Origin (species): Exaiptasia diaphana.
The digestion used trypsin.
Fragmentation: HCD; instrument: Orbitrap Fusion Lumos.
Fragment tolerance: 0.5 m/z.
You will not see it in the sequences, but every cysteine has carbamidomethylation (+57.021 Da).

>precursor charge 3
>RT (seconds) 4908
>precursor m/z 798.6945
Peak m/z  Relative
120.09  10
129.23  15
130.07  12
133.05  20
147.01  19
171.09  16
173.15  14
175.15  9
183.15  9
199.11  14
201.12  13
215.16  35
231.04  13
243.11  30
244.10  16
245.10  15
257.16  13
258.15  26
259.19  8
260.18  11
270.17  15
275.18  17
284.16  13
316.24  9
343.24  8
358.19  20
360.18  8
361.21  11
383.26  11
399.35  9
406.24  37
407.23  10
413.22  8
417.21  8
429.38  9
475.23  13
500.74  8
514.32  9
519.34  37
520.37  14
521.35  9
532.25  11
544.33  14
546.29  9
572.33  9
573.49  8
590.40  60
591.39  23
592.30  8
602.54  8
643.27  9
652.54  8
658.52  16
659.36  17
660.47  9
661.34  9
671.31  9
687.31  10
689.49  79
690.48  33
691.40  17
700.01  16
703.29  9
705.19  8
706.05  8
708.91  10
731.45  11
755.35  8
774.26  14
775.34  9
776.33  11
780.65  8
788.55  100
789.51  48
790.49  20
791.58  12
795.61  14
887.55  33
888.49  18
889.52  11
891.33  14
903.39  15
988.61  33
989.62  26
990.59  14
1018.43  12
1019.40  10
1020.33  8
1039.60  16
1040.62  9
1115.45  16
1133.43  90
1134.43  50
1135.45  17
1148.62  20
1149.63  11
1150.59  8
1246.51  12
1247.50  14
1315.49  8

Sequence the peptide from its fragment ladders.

A precursor at m/z 798.6945 with charge 3+ means a neutral mass of 2393.062 Da.

The y-ion series, read from the C-terminus, with a start of 19.018 (water plus a proton):
y1 147.01: +127.99 = K/Q
y2 275.18: +128.17 = K/Q
y3 406.24: +131.06 = M
y4 519.34: +113.10 = L/I
y5 590.40: +71.06 = A
y6 689.49: +99.09 = V
y7 788.55: +99.06 = V
y8 887.55: +99.00 = V
y9 988.61: +101.06 = T
y10 1148.62: +160.01 = C(+57.02)
From: last y ion; to: whole peptide (MH+); difference: 1245.45 = residues left unassigned

b series | from N-terminus | start H+ (1.007):
b2 243.11: +242.10 = a gap, perhaps E + L/I, or K/Q + N
b3 358.19: +115.08 = D
b? 544.33: +186.14 = a gap, perhaps W, or A + D, or E + G, or S + V
b? 659.36: +115.03 = D
b? 774.26: +114.90 = D
b? 903.39: +129.13 = E
b? 1018.43: +115.04 = D
b? 1133.43: +115.00 = D
b? 1246.51: +113.08 = L/I

What the steps support is <gap 242.10>D<gap 186.14>DDEDDLCTVVVALM(K/Q)(K/Q); they leave the rest open. Leu and Ile weigh the same, so both are written L.

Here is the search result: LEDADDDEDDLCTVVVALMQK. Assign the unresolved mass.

242.10 Da is LE, whose residues add up to 242.127.
186.14 Da is AD, whose residues add up to 186.064.
The peptide's calculated mass is 2393.061 Da.

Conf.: firm, 99%
Assigned peaks:
- y1, 147.01
- y2, 275.18
- y3, 406.24
- y4, 519.34
- y4++, 260.18
- y5, 590.40
- y6, 689.49
- y7, 788.55
- y8, 887.55
- y9, 988.61
- y10, 1148.62
- b2, 243.11
- b3, 358.19
- b5, 544.33
- b6, 659.36
- b7, 774.26
- b8, 903.39
- b9, 1018.43
- b10, 1133.43
- b11, 1246.51
- y2-H2O, 257.16
- y2-NH3, 258.15
- y5-H2O, 572.33
- a2, 215.16
- y3 13C, 407.23
- y4 13C, 520.37
- y5 13C, 591.39
- b6 13C, 660.47
- y6 13C, 690.48
- b7 13C, 775.34
- y7 13C, 789.51
- y8 13C, 888.49
- y9 13C, 989.62
- b10 13C, 1134.43
- y10 13C, 1149.63